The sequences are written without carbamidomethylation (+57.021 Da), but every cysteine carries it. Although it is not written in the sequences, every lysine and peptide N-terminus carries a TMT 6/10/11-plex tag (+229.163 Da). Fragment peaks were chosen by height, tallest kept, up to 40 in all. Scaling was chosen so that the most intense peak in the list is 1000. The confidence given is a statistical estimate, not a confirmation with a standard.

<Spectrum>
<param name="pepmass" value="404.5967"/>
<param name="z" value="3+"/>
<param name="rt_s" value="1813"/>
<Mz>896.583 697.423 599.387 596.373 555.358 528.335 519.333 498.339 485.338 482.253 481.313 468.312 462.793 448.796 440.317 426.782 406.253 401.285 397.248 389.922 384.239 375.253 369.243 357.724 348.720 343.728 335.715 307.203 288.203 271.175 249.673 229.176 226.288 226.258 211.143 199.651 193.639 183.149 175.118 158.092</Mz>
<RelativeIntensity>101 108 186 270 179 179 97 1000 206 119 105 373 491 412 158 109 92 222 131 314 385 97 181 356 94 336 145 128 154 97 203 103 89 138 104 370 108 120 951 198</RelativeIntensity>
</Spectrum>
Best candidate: RVQTPLLR
Probability: 99%
Also possible: nothing close
Modifications: only the fixed ones | Elemental formula: C51[13C]4H99N16[15N]O13 | Precursor error: -2.5 ppm | Share of listed intensity explained: 63% | Bond coverage: 7 of 7 | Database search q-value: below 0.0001 | From protein: Septin-9 (SEPTIN9, Q9UHD8) | Stretches of unproven order: none
Peak annotations: y4 at 498.34, y1 at 175.12, b6²⁺ at 462.79, b2-NH3 at 468.31, b4²⁺ at 357.72, b3-NH3 at 596.37, y3 at 401.29, b2 at 485.34, y4²⁺ at 249.67, y1-NH3 at 158.09, y5 at 599.39, y2 at 288.20, b5-H2O²⁺ at 397.25, b3²⁺ at 307.20, int. PL-CO at 183.15, b4-NH3 at 697.42, b1²⁺ at 193.64, y4-NH3 at 481.31, int. PL at 211.14, b7²⁺ at 519.33, y2-NH3 at 271.18, b4-H2O²⁺ at 348.72, b5²⁺ at 406.25

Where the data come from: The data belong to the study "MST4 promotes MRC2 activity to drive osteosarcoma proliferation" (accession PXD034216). The specimen is from Homo sapiens. Conditions of this sample: strain: SaOS-2; material: osteosarcoma cells; tmt mix: MST4 overexpression and empty vector control, three replicates each. For digestion, trypsin was used. Acquisition details: instrument Orbitrap Fusion, fragmentation HCD.